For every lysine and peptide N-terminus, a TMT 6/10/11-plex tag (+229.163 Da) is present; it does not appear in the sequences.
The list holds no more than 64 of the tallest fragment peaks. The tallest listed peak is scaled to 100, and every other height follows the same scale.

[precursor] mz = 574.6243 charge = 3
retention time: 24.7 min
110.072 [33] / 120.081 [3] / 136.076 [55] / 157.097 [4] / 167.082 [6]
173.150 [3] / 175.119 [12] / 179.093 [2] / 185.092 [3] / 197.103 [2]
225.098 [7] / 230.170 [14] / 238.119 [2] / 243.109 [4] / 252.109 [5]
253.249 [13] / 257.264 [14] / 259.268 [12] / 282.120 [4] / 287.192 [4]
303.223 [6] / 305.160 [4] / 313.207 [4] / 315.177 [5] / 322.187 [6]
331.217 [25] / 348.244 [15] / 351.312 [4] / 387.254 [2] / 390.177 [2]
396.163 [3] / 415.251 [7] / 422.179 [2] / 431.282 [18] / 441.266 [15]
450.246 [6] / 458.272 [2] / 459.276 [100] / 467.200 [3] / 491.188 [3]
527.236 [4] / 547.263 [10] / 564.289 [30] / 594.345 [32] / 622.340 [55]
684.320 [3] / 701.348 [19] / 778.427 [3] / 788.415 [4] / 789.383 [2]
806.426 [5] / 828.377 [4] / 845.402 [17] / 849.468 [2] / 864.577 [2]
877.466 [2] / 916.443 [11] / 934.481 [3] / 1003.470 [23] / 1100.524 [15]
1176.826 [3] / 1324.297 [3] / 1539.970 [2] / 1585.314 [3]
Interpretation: TQYPSAGSHNQFR, high
Mods: only the fixed ones; Monoisotopic mass: 1720.8484 Da; Mass error: +1.5 ppm; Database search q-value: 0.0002; From protein: Low-temperature-induced 65 kDa protein (KIW84_012911, A0A9D5BIT4); Location: 504-516; Organism: Pisum sativum; Observed mass: 1720.851 Da
Assigned peaks:
110.072 [33] "immonium H" / 120.081 [3] "immonium F" / 136.076 [55] "immonium Y" / 157.097 [4] "internal PS-CO" / 167.082 [6] "internal PS-H2O"
173.150 [3] "?" / 175.119 [12] "y1+" / 179.093 [2] "?" / 185.092 [3] "internal PS" / 197.103 [2] "internal SH-CO"
225.098 [7] "internal SH" / 230.170 [14] "cleaved tag" / 238.119 [2] "?" / 243.109 [4] "internal NQ" / 252.109 [5] "internal HN"
253.249 [13] "?" / 257.264 [14] "?" / 259.268 [12] "?" / 282.120 [4] "internal GSH" / 287.192 [4] "?"
303.223 [6] "a1+" / 305.160 [4] "y2-NH3+" / 313.207 [4] "?" / 315.177 [5] "?" / 322.187 [6] "y2+"
331.217 [25] "b1+" / 348.244 [15] "?" / 351.312 [4] "?" / 387.254 [2] "?" / 390.177 [2] "internal NQF"
396.163 [3] "internal GSHN" / 415.251 [7] "?" / 422.179 [2] "?" / 431.282 [18] "a2+" / 441.266 [15] "b2-H2O+"
450.246 [6] "y3+" / 458.272 [2] "?" / 459.276 [100] "b2+" / 467.200 [3] "internal SHNQ" / 491.188 [3] "?"
527.236 [4] "internal HNQF" / 547.263 [10] "y4-NH3+" / 564.289 [30] "y4+" / 594.345 [32] "a3+" / 622.340 [55] "b3+"
684.320 [3] "y5-NH3+" / 701.348 [19] "y5+" / 778.427 [3] "a5+" / 788.415 [4] "b5-H2O+" / 789.383 [2] "?"
806.426 [5] "b5+" / 828.377 [4] "y7-NH3+" / 845.402 [17] "y7+" / 849.468 [2] "a6+" / 864.577 [2] "?"
877.466 [2] "b6+" / 916.443 [11] "y8+" / 934.481 [3] "b7+" / 1003.470 [23] "y9+" / 1100.524 [15] "y10+"
1176.826 [3] "?" / 1324.297 [3] "?" / 1539.970 [2] "?" / 1585.314 [3] "?"

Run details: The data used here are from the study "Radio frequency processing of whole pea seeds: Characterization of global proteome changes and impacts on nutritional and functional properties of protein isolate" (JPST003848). Sample from Lathyrus oleraceus subsp. oleraceus. Sample details: material: seed protein isolate. The sample was digested using trypsin. The instrument in this experiment was Q Exactive.